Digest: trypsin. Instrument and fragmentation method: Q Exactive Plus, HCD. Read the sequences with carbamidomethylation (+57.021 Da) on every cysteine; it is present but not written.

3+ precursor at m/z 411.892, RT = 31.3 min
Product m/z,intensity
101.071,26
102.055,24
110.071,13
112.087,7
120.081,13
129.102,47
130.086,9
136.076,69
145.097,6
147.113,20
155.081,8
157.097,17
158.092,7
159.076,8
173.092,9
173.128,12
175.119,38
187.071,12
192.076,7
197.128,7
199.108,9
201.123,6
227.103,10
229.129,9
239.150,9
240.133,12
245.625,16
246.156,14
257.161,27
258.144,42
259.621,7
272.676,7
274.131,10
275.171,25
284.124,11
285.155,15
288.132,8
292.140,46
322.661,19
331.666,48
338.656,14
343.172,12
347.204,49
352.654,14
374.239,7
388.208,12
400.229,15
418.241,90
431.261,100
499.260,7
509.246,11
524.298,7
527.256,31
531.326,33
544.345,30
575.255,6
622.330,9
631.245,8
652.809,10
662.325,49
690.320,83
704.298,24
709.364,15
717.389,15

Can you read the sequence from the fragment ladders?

Precursor (3+) at m/z 411.892: neutral mass 1232.654 Da.

y series, read from the C-terminus, beginning at water plus a proton (19.018):
y1 147.113: +128.095 = K
y2 275.171: +128.058 = Q
y3 374.239: +99.068 = V
y4 431.261: +57.022 = G
y5 544.345: +113.084 = L/I
Last y ion to whole peptide (MH+): 689.32 = a stretch of undetermined residues

With a proton (1.007) as the starting point, the b ladder from the N-terminus reads:
b 187.071: +186.064 = perhaps W, or A + D, or E + G (order unknown)
b 343.172: +156.101 = R
b 527.256: +184.084 = perhaps P + S (order unknown)
b 690.320: +163.064 = Y

These singly charged ions give only part of the sequence: <gap 186.064>R<gap 184.084>YLGVQK. Read L as L or I.

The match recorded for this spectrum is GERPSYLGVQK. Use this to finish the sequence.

The gap of 186.064 is GE, calculated 186.064.
The gap of 184.084 is PS, calculated 184.085.
Total: 1232.651 Da calculated, 1232.654 Da from the precursor.

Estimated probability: 0.99
Labelled peaks: y1 at 147.113; y2 at 275.171; y3 at 374.239; y4 at 431.261; y5 at 544.345; y5++ at 272.676; y9++ at 524.298; b2 at 187.071; b3 at 343.172; b5 at 527.256; b6 at 690.320; y1-H2O at 129.102; y1-NH3 at 130.086; y2-H2O at 257.161; y2-NH3 at 258.144; b5-H2O at 509.246; a2 at 159.076; a5 at 499.260; a6 at 662.325; internal GVQ at 285.155; imm. Q at 101.071; imm. E at 102.055; imm. R-NH3 at 112.087; imm. Y at 136.076